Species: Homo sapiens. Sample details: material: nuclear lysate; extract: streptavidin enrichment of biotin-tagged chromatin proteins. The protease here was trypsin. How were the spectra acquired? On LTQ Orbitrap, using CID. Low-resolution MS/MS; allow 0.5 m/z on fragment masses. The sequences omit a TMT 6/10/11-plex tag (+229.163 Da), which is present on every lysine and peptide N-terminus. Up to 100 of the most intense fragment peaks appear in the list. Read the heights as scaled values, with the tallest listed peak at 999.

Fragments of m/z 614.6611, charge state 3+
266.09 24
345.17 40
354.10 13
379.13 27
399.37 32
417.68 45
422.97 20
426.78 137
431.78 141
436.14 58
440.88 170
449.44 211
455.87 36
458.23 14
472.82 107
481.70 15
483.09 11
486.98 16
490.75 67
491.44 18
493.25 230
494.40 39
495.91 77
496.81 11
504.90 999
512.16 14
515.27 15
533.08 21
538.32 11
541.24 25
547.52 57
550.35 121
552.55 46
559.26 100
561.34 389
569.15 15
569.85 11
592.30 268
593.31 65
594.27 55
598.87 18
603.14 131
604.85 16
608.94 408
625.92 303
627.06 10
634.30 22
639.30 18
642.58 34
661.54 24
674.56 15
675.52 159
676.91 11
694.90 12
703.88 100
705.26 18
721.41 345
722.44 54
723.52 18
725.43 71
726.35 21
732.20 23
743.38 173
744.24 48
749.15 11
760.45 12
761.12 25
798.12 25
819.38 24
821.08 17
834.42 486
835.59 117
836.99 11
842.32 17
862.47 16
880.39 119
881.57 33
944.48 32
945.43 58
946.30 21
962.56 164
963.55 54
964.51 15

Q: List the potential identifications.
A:
1. DLTPSHQLEVGGGFR - very high

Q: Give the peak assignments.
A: 379.13 y3, 436.14 y4, 493.25 y5, 592.30 y6, 721.41 y7, 417.68 y8 2+, 962.56 y9, 550.35 y10 2+, 345.17 b1, 559.26 b3, 743.38 b5, 880.39 b6, 440.88 b6 2+, 504.90 b7 2+, 561.34 b8 2+, 625.92 b9 2+, 675.52 b10 2+, 703.88 b11 2+, 761.12 b13 2+, 944.48 y9-H2O, 945.43 y9-NH3, 472.82 y9-H2O 2+, 725.43 b5-H2O, 834.42 y8 or b14 2+, 608.94 prec-H2O 3+, 494.40 y5 13C, 593.31 y6 13C, 722.44 y7 13C, 726.35 b5-H2O 13C, 744.24 b5 13C, 881.57 b6 13C, 946.30 y9-NH3 13C, 963.55 y9 13C

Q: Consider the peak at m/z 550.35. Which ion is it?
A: Ion y10 2+ is the peak at m/z 550.35: the last 10 residues (HQLEVGGGFR), charge 2+.